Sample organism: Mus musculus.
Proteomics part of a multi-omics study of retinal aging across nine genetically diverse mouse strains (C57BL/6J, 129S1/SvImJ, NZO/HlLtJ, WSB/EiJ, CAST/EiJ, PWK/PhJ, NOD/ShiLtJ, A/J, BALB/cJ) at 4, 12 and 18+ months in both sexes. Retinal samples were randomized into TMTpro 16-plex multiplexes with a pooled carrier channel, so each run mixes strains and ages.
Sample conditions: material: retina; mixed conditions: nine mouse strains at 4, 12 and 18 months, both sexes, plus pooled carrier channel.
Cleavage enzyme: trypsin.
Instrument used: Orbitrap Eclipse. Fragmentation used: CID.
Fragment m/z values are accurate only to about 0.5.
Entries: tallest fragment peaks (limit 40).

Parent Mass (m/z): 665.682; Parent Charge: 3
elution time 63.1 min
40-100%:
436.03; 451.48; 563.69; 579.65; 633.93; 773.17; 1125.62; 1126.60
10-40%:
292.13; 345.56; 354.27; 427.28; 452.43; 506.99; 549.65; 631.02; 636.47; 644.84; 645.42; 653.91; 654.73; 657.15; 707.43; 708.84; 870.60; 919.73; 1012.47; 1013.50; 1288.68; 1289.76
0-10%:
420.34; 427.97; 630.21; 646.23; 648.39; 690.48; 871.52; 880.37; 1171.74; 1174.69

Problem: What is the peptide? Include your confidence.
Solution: [+304.2071]-YAEDDNIYQQK[+304.2071]
Match confidence: confident, 99%

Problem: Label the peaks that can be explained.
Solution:
ion	m/z
y(3)^2+	354.27
y(4)^2+	436.03
y(1)	451.48
y(1) isotope	452.43
b(6)^2+	506.99
y(6)^2+	549.65
b(7)^2+	563.69
y(2)	579.65
b(8)^2+	644.84
y(3)-17	690.48
y(3)	707.43
b(9)^2+	708.84
b(10)^2+	773.17
y(4)	870.60
y(4) isotope	871.52
b(6)	1012.47
b(6) isotope	1013.50
b(7)	1125.62
b(7) isotope	1126.60
b(8)	1288.68